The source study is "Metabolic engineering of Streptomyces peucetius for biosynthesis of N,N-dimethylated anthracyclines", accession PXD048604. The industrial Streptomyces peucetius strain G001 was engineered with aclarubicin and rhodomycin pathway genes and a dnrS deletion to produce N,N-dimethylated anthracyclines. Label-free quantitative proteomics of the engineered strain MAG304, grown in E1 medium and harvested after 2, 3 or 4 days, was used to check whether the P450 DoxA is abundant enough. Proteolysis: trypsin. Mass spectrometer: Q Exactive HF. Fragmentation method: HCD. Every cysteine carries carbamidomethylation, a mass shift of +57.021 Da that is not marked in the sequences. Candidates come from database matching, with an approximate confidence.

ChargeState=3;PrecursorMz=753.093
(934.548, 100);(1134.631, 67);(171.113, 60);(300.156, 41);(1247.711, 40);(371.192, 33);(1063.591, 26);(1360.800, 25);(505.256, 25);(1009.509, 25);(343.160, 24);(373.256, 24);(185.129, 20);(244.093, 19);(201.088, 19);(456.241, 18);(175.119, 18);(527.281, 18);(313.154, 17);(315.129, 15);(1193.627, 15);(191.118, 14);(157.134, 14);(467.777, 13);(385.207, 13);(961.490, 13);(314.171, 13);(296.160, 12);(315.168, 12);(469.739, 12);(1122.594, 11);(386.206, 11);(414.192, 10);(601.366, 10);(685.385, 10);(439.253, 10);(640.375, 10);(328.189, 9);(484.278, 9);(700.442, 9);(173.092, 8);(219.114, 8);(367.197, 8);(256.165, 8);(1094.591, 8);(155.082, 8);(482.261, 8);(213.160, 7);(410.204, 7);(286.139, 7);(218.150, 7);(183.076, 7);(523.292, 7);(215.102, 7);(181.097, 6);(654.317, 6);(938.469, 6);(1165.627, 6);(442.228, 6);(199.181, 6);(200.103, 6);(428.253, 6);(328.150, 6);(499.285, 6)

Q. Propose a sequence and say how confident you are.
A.
1. AVEALAGADVLIAEPHVLDVVR [99%]

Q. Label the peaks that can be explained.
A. 175.119 y1, 373.256 y3, 601.366 y5, 700.442 y6, 934.548 y8, 467.777 y8++, 1063.591 y9, 1134.631 y10, 1247.711 y11, 1360.800 y12, 171.113 b2, 300.156 b3, 371.192 b4, 484.278 b5, 523.292 y9-H2O++, 157.134 AL-CO internal, 173.092 EA-CO internal, 183.076 EA-H2O internal, 185.129 AL internal, 200.103 AGA internal, 201.088 EA internal, 213.160 VL internal, 215.102 DV internal, 244.093 GAD internal, 256.165 ALA internal, 286.139 ADV internal, 296.160 EAL-H2O internal, 314.171 EAL internal, 315.129 AGAD internal, 328.189 DVL internal, 343.160 GADV internal, 385.207 EALA internal

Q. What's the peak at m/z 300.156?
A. m/z 300.156 corresponds to b3, i.e. the first 3 residues (AVE), charge 1+.

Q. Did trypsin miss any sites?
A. Zero.

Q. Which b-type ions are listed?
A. b2, b3, b4 and b5.